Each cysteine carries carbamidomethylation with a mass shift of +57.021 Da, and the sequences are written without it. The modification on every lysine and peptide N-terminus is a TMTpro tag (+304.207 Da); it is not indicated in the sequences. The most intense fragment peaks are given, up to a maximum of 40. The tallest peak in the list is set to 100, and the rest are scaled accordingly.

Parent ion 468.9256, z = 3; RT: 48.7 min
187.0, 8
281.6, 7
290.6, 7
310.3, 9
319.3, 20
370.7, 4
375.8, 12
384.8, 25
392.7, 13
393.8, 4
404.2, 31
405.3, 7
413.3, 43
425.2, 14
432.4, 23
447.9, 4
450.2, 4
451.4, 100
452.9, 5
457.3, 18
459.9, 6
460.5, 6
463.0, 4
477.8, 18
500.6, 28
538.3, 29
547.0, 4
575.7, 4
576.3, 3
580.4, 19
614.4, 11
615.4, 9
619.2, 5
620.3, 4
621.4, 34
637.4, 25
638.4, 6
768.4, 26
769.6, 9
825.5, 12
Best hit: SDNFGEK, very high, 99%
PTMs: only the fixed ones
Elemental formula: C49[13C]14H99N11[15N]4O20
Calculated mass: 1403.7542 Da
Precursor mass error: +0.6 ppm
Backbone bonds with an ion: 4 of 6
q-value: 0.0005
Protein: Calretinin (Calb2, Q08331)
Position in protein: 61-67
Organism: Mus musculus
Precursor neutral mass: 1403.755 Da
Order not fixed by the main ion series: S1-N3
Fragment ions:
- y3^2+, 319.3
- b4-18^2+, 375.8
- b4^2+, 384.8
- y4^2+, 392.7
- b5-18^2+, 404.2
- b5^2+, 413.3
- y1, 451.4
- p-18^3+, 463.0
- b6^2+, 477.8
- y2, 580.4
- b3, 621.4
- y3, 637.4
- y3 isotope, 638.4
- b4, 768.4
- b4 isotope, 769.6
- b5, 825.5

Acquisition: This sample is of Mus musculus origin. The digesting enzyme was trypsin. Precursors were fragmented using CID; instrument: Orbitrap Eclipse. Fragment masses are of low resolution, good to about 0.5 m/z.